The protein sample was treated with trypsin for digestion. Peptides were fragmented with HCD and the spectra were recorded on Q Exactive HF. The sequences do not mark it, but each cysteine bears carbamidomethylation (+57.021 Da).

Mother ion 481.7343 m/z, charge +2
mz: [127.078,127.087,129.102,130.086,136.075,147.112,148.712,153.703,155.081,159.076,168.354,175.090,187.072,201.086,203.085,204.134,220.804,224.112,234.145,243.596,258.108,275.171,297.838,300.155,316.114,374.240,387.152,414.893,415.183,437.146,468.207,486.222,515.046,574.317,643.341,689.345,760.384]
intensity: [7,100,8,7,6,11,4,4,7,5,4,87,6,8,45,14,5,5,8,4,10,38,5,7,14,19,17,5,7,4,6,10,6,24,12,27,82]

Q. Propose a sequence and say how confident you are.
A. AMADAEVAGK (99%)

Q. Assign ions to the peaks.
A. y1-H2O at 129.102, y1-NH3 at 130.086, y1 at 147.112, int(AD-CO) at 159.076, a2 at 175.090, int(AD) at 187.072, int(AE) at 201.086, b2 at 203.085, y2 at 204.134, int(ADA) at 258.108, y3 at 275.171, int(AEV) at 300.155, int(DAE) at 316.114, y4 at 374.240, int(ADAE) at 387.152, int(DAEV) at 415.183, y6 at 574.317, y7 at 689.345, y8 at 760.384

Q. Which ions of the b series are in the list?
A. b2.

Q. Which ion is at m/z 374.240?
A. m/z 374.240 is y4: the last 4 residues (VAGK), charge 1+.